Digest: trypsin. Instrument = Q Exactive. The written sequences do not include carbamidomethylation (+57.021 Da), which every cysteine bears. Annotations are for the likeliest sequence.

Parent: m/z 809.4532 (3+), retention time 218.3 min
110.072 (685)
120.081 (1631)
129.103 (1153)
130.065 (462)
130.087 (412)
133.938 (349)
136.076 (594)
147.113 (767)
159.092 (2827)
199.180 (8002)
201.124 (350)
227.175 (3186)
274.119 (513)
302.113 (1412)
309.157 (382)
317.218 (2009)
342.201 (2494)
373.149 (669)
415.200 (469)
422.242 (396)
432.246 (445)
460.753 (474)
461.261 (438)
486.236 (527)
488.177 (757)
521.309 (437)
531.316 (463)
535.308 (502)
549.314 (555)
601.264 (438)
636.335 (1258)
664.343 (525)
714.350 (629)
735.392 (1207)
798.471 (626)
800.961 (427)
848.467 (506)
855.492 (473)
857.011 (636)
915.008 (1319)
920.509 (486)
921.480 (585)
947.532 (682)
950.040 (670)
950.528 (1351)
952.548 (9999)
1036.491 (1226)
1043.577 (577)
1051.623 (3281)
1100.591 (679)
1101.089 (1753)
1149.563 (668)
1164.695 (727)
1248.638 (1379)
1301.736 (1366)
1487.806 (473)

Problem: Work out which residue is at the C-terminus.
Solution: K = lysine.

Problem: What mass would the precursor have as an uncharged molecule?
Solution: The neutral mass is 2425.338 Da, from (m/z − 1.00728) × 3.

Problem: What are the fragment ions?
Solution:
| m/z | ion |
|---|---|
| 110.072 | Imm-H |
| 129.103 | y1-H2O |
| 130.087 | y1-NH3 |
| 147.113 | y1 |
| 159.092 | Imm-W |
| 199.180 | a2 |
| 227.175 | b2 |
| 274.119 | internal DW-CO |
| 302.113 | internal DW |
| 309.157 | internal PGPG |
| 317.218 | y3 |
| 342.201 | b3 |
| 373.149 | internal DWA |
| 415.200 | internal LDW |
| 422.242 | internal PGPGI |
| 432.246 | y4 |
| 486.236 | internal LDWA |
| 488.177 | internal DWAD |
| 521.309 | internal PGPGIV |
| 531.316 | y5 |
| 714.350 | b6 |
| 798.471 | y8 |
| 855.492 | y9 |
| 857.011 | y17^2+ |
| 950.040 | y19^2+ |
| 952.548 | y10 |
| 1100.591 | y21^2+ |
| 1101.089 | y21^2+ iso1 |
| 1248.638 | b11 |

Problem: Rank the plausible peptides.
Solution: ILDWADIVNAHIIPGPGIVDGLK
Match probability: 99%

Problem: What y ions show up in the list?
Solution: y1, y3, y4, y5, y8, y9, y10, y17, y19 and y21.

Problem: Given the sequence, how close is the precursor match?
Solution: The computed m/z is 809.4529; the error is therefore +0.3 ppm.

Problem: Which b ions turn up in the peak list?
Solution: b2, b3, b6 and b11.